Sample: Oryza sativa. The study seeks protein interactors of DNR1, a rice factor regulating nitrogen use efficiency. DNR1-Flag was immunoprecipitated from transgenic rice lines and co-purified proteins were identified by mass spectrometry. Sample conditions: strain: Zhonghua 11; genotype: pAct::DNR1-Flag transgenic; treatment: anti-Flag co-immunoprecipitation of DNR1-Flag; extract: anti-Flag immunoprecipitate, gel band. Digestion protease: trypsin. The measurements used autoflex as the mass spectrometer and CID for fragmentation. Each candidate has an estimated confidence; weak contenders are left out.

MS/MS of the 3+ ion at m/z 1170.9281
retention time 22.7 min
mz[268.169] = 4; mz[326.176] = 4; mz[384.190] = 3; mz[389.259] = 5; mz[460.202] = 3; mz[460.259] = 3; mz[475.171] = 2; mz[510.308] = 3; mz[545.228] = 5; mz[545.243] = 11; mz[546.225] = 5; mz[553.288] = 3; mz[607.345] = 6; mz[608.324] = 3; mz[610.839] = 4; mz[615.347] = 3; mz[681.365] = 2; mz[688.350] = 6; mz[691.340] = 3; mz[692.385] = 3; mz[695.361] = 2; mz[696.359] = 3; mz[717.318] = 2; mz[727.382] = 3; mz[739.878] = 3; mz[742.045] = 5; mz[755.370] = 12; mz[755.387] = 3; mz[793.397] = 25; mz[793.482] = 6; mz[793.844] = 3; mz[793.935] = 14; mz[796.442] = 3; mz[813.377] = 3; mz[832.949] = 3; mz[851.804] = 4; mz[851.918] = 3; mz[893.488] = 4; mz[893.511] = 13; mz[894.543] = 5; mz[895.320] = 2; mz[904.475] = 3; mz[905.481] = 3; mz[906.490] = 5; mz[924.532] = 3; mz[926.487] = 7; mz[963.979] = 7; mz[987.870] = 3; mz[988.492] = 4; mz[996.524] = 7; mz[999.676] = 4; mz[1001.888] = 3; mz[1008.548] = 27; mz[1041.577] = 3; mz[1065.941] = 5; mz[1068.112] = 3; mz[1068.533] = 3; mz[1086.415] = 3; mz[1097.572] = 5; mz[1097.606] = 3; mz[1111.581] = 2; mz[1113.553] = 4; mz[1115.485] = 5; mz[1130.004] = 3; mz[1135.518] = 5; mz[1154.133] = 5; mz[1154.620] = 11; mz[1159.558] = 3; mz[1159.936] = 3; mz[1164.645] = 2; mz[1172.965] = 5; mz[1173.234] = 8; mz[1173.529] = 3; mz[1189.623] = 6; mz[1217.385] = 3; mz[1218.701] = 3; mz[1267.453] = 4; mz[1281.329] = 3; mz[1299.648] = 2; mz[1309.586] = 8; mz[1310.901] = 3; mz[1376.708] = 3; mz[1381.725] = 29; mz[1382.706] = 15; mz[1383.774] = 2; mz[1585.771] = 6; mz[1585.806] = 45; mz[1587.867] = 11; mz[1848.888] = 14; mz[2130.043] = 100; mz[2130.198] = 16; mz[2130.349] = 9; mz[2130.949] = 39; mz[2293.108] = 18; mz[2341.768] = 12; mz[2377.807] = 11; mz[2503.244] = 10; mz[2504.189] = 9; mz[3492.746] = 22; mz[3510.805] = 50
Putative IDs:
#1 IAGGPLGEVVDPLYPGGAFDPLGLADDPEAFAELK [fairly confident]
Modifications: none; Calculated mass: 3509.7606 Da; Precursor mass error: +0.5 ppm; Intensity explained: 35%; Backbone bonds with an ion: 10 of 34; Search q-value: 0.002; Organism: Oryza sativa; Neutral mass: 3509.762 Da; Residues the ladder does not order: I1-E8, P12-L13, P15-G16, G17-D20, P21-L22, G23-D27, P28-A30, F31-K35
Fragment annotation: 2130.043 (y21), 1585.806 (y15), 1381.725 (b14), 1008.548 (b11), 793.397 (y15^2), 2293.108 (y22), 893.511 (b10), 2503.244 (y24), 688.350 (y13^2), 607.345 (y5), 988.492 (y19^2), 904.475 (y8), 695.361 (b8)